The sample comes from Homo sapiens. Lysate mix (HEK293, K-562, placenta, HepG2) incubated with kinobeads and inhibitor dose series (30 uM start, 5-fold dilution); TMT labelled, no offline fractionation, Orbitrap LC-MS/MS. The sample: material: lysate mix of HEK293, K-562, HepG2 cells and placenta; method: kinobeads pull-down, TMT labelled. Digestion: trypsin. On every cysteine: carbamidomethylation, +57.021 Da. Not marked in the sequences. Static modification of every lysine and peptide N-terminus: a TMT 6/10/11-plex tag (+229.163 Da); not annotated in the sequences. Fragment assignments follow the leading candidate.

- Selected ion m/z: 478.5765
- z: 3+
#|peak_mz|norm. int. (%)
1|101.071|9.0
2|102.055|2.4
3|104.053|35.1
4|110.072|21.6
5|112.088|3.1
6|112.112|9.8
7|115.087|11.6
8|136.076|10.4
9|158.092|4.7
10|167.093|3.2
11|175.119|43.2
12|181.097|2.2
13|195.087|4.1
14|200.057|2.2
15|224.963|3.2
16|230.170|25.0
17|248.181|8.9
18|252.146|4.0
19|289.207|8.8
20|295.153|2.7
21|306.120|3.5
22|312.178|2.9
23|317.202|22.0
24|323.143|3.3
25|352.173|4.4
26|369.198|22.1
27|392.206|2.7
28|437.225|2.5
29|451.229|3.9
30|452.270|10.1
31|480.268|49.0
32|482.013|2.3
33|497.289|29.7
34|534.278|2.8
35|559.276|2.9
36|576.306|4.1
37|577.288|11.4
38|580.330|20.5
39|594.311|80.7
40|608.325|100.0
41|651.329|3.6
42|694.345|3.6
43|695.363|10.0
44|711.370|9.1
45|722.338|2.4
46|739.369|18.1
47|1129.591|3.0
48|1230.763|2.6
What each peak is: 175.119 = y1 +R; 312.178 = y2 +H; 369.198 = y3 +G; 594.311 = y5 +PQ; 695.363 = y6 +T; 317.202 = b1 +S; 480.268 = b2 +Y; 608.325 = b3 +Q; 739.369 = b4 +M; 158.092 = y1-17; 295.153 = y2-17; 352.173 = y3-17; 577.288 = y5-17; 722.338 = b4-17; 289.207 = a1; 452.270 = a2; 580.330 = a3; 711.370 = a4; 167.093 = internal GH-28; 195.087 = internal GH; 101.071 = immonium Q; 104.053 = immonium M; 110.072 = immonium H; 112.088 = immonium R-17; 136.076 = immonium Y; 230.170 = intact tag
Best candidate: SYQMTPQGHR, confident
PTMs: only the fixed ones
Formula: C58[13C]4H97N18[15N]O18S
Matched intensity: 82%
Cleavages seen: 8 of 9
From protein: Inner centromere protein (INCENP, Q9NQS7)
Location: 803-812
Organism: Homo sapiens
Termini: one end was not made by the enzyme